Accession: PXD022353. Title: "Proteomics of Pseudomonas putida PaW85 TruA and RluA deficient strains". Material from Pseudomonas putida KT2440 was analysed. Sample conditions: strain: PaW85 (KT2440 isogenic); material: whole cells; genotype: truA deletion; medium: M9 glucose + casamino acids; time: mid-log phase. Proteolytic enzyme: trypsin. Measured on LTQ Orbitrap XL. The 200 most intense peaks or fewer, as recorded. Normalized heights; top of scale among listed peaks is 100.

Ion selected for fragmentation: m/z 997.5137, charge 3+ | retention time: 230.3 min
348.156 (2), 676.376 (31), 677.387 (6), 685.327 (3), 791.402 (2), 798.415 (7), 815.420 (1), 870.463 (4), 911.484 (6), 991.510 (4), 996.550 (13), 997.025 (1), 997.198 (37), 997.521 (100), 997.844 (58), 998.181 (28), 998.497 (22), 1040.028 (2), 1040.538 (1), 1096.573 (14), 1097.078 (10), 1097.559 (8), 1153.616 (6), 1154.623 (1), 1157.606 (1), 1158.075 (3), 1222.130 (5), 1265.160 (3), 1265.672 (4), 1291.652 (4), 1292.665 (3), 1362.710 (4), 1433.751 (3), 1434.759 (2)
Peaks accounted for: 676.376 (y6+), 791.402 (y7+), 1291.652 (y12+), 1362.710 (y13+), 1433.751 (y14+), 1040.028 (y20++), 1096.573 (y21++), 1265.160 (y24++), 348.156 (b3+), 685.327 (b6+), 798.415 (b7+), 911.484 (b8+), 1157.606 (b22++), 991.510 (precursor-NH3+++), 1040.538 (y20++ iso1), 1097.078 (y21++ iso1), 1265.672 (y24++ iso1), 1292.665 (y12+ iso1), 1434.759 (y14+ iso1)
Likeliest peptide: FAELSHILFDQAALAAGDSLKDPAAYVR at M+1
Assignment confidence: 65%
Not ruled out: FAELSHILFDQ[+0.9840]AALAAGDSLKDPAAYVR (confidence 20%); other (confidence 15%)
Protein: Chaperone protein HtpG (htpG, Q88FB9); Location: 596-623; Taxon: Pseudomonas putida; Precursor neutral mass: 2989.519 Da (M+1 peak)